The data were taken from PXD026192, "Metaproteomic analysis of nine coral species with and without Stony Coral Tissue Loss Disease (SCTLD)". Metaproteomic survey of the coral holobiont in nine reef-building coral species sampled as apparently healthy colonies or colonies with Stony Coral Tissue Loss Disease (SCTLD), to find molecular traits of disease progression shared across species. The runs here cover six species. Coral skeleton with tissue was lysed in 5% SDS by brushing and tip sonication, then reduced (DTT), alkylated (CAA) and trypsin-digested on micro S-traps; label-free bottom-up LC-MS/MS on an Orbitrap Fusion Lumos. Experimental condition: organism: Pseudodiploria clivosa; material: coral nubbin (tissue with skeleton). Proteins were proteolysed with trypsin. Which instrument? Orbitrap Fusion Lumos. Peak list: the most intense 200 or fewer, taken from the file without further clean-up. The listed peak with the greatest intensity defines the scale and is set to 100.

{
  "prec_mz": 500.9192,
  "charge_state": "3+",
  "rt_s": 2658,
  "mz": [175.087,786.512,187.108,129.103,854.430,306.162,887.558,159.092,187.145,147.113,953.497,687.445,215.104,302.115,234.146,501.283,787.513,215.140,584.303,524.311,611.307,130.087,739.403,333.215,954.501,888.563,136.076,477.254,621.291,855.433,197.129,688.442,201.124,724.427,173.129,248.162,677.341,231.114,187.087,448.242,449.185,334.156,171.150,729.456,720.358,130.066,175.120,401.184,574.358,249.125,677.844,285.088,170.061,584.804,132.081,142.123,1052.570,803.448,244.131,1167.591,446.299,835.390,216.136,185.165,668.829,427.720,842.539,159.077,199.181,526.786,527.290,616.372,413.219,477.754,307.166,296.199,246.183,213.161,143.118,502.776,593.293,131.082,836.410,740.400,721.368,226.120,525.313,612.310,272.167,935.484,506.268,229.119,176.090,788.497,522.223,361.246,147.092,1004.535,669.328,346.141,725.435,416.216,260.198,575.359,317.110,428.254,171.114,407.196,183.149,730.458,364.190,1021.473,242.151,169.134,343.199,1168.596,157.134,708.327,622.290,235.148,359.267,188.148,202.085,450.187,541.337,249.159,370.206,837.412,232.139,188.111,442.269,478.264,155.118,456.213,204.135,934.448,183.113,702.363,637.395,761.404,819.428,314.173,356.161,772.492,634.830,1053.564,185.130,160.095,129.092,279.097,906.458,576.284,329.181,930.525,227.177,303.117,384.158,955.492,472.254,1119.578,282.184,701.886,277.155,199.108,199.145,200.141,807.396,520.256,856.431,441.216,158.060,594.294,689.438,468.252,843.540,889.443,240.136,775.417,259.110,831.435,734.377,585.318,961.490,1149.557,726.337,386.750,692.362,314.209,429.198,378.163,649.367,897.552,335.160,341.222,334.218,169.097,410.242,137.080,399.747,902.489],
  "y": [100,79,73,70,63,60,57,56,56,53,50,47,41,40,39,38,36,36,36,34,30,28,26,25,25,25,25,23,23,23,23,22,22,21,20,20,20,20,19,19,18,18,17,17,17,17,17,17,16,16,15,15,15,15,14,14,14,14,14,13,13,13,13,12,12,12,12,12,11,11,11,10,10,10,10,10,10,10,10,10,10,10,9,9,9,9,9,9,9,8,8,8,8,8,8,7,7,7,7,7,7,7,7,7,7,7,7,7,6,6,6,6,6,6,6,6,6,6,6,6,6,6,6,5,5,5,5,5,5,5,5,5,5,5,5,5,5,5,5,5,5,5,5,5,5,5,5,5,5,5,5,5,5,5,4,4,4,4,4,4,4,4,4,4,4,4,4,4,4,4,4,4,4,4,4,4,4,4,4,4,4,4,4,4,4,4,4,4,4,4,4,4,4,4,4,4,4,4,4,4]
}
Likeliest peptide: FWDVVDKYN[Deamidated]VSK (secure)
PTMs: deamidation on N9
Precursor mass error: +4.1 ppm
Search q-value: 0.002
Measured neutral mass: 1499.736 Da
Peak labels: 129.103: y1-H2O; 854.430: y7; 306.162: a2; 159.092: immonium W; 147.113: y1; 953.497: y8; 234.146: y2; 584.303: y10 2+; 611.307: y5; 130.087: y1-NH3; 739.403: y6; 333.215: y3; 954.501: y8 isotope; 136.076: immonium Y; 477.254: y8 2+; 855.433: y7 isotope; 677.341: y11 2+; 448.242: y4; 449.185: b3; 334.156: b2; 401.184: int. WDV; 677.844: y11 2+ isotope; 584.804: y10 2+ isotope; 1052.570: y9; 1167.591: y10; 216.136: y2-H2O; 668.829: y11-NH3 2+; 427.720: y7 2+; 526.786: y9 2+; 527.290: y9 2+ isotope; 477.754: y8 2+ isotope; 307.166: a2 isotope; 593.293: y5-H2O; 740.400: y6 isotope; 612.310: y5 isotope; 935.484: y8-H2O; 522.223: int. DKYN[Deamidated]; 669.328: y11-NH3 2+ isotope; 407.196: int. DKY; 343.199: int. VDK; 1168.596: y10 isotope; 235.148: y2 isotope; 450.187: b3 isotope; 370.206: y6 2+; 442.269: int. VVDK; 314.173: int. DVV; 1053.564: y9 isotope; 160.095: immonium W isotope; 856.431: y7 2nd isotope; 594.294: y5-H2O isotope; 468.252: y8-H2O 2+; 429.198: int. DVVD; 335.160: b2 isotope; 334.218: y3 isotope; 137.080: immonium Y isotope